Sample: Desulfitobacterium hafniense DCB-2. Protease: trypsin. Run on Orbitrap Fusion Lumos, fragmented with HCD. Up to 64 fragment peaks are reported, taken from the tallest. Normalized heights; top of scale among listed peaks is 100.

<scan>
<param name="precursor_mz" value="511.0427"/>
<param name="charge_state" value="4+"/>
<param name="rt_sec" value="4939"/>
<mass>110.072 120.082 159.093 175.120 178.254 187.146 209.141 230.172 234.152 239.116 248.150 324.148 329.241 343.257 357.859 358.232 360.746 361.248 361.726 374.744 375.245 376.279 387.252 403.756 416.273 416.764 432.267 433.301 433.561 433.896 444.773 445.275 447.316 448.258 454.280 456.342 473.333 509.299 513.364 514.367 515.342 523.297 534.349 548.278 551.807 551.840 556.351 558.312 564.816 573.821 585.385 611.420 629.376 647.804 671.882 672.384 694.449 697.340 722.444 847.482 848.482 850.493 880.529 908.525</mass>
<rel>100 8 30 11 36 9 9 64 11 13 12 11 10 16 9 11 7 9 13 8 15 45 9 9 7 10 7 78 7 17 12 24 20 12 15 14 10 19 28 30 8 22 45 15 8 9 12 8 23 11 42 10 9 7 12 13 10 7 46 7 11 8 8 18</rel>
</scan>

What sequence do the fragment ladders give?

Precursor neutral mass is 2040.142 Da (m/z 511.0427, charge state 4+).

Start at 19.018 (water plus a proton) and follow the y series from the C-terminus:
y1 376.279: +357.261 = K(+229.16)
y2 433.301: +57.022 = G
y3 534.349: +101.048 = T
Mass difference, last y ion to MH+: 1506.80 = residues left unassigned

b ladder (N-terminus first), start = proton (1.007):
b1 343.257: +342.250 = L/I with the terminal +229.16
b2 456.342: +113.085 = L/I
b3 585.385: +129.043 = E
b4 722.444: +137.059 = H
b5 908.525: +186.081 = W

Across the two ladders, b 908.525 to the complement of y 534.349: 599.28 = residues left unassigned

From these steps alone: [TMT6plex]-LLEHW(599.28 Da)TGK[TMT6plex]. L is written for L/I.

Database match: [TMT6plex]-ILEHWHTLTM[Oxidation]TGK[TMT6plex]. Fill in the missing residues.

599.28: HTLTM[Oxidation], 599.274 by calculation
Calculated mass 2040.123 Da; observed 2040.142 Da.

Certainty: 0.99
What each peak is: 110.07 immonium H | 159.09 immonium W | 230.17 intact tag | 239.12 int HT | 324.15 int HW | 343.26 b1 | 361.73 b4^2 | 376.28 y1 | 416.27 y2-NH3 | 433.30 y2 | 456.34 b2 | 523.30 b6^2 | 534.35 y3 | 558.31 y8-H2O^2 | 564.82 b7-H2O^2 | 573.82 b7^2 | 585.39 b3 | 671.88 b9-H2O^2 | 672.38 b9-H2O^2 13C | 694.45 a4 | 722.44 b4 | 880.53 a5 | 908.53 b5